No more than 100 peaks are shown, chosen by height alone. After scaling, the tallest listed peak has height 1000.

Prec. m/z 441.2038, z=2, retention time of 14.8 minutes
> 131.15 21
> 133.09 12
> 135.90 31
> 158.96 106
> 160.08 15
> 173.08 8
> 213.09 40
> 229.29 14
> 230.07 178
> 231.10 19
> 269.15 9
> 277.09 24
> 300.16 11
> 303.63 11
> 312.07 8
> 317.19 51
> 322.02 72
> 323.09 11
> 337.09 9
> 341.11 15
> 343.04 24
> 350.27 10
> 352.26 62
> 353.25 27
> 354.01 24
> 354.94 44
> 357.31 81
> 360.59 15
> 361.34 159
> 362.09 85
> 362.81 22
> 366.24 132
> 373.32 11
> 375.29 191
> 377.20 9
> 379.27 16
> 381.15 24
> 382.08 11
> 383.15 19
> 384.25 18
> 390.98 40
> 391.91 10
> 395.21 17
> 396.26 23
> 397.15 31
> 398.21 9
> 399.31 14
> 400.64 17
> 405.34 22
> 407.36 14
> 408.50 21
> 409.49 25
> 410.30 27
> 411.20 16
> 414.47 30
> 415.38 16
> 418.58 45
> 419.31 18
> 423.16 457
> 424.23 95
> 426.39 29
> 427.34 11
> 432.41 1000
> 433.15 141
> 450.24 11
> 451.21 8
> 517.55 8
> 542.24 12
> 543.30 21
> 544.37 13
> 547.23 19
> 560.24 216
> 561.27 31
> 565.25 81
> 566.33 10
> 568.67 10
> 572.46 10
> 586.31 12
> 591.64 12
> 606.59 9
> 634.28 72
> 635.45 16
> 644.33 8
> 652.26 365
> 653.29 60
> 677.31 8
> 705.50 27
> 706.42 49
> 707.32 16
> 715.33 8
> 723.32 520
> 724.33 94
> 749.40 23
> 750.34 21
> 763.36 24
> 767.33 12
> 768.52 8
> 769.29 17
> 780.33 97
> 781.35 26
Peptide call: TGYKDSPN
Estimated confidence: confident, 99%
Mods: none
Calculated monoisotopic mass: 880.3927 Da
Error: +0.4 ppm
Matched intensity: 62%
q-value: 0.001
Residues whose order the peaks leave open: K4-D5
Explained peaks:
131.15 → a2
158.96 → b2
213.09 → y2-NH3
230.07 → y2
317.19 → y3
322.02 → b3
362.09 → y6++
375.29 → b7++
432.41 → parent-H2O++
433.15 → b4-NH3
543.30 → y5-NH3
560.24 → y5
561.27 → y5 M+1
565.25 → b5
566.33 → b5 M+1
634.28 → b6-H2O
635.45 → b6-H2O M+1
652.26 → b6
653.29 → b6 M+1
723.32 → y6
724.33 → y6 M+1
749.40 → b7
763.36 → y7-NH3
780.33 → y7
781.35 → y7 M+1

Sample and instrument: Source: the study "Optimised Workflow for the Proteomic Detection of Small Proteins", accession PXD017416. Sample conditions: organism: Bacillus subtilis; strain: 168 trp+; material: cells; extract: Arg-C digest; method: LTQ Orbitrap Elite, CID. Precursor fragmentation: CID. Low-resolution MS/MS; allow 0.5 m/z on fragment masses.